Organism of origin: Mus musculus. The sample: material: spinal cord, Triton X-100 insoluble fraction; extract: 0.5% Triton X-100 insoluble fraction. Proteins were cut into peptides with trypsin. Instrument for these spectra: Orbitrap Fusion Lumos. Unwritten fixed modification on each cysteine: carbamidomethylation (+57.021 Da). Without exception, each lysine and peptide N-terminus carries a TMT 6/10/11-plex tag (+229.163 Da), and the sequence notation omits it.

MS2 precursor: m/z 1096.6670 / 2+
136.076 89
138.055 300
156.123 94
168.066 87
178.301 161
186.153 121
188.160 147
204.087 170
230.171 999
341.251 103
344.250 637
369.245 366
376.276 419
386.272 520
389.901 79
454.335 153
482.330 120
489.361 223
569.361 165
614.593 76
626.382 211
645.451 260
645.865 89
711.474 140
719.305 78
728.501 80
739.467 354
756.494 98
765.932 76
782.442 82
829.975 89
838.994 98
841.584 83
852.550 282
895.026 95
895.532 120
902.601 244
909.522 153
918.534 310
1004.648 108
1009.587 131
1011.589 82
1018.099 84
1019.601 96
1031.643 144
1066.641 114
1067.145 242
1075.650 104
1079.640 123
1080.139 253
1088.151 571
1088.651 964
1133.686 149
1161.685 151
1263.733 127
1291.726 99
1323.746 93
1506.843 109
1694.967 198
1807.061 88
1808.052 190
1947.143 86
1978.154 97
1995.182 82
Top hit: RISGLIYEETRGVLK
Match probability: 0.99
Lower-ranked matches: nothing close
Elemental formula: C93[13C]8H172N24[15N]2O27; Theoretical neutral mass: 2191.3094 Da; Error: +4.6 ppm; Bonds covered: 8 of 14
Interpreted peaks: whole tag 230.17, p-NH3²⁺ M+1 1088.65, p-NH3²⁺ 1088.15, b1 386.27, y1 376.28, b5-NH3 739.47, b6-NH3 852.55, y4 645.45, y6 902.60, y2 489.36, b4-NH3 626.38, y14 M+1 1808.05, b3-NH3 569.36, b8 1161.69, a8 1133.69, y7 1031.64, b2-NH3 482.33, y14-H2O²⁺ M+1 895.53, b5 756.49, y14-H2O²⁺ 895.03, y9 1323.75, Y immonium 136.08, b9²⁺ 645.87, y14 1807.06, a5 728.50, b11-NH3²⁺ 765.93